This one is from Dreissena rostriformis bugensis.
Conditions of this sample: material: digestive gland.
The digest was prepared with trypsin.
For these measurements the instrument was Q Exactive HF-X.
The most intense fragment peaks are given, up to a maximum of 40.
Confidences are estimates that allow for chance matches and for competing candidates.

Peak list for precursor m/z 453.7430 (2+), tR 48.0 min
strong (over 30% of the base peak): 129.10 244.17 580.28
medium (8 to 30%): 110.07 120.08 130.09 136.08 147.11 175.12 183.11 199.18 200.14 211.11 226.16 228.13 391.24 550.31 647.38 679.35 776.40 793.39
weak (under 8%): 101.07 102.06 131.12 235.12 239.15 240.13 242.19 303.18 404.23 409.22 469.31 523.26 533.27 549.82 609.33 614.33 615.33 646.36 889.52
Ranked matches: {"LNVGNAYR": 0.99}
Modified residues: none
Chemical formula: C39H63N13O12
Error: -0.5 ppm
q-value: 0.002
Neutral mass: 905.471 Da
Cleavage: one end was not made by the enzyme
Fragment matches: 580.28 -> y5+; 679.35 -> y6+; 228.13 -> b2+; 175.12 -> y1+; 200.14 -> a2+; 793.39 -> y7+; 136.08 -> imm Y; 211.11 -> b2-NH3+; 523.26 -> y4+; 409.22 -> y3+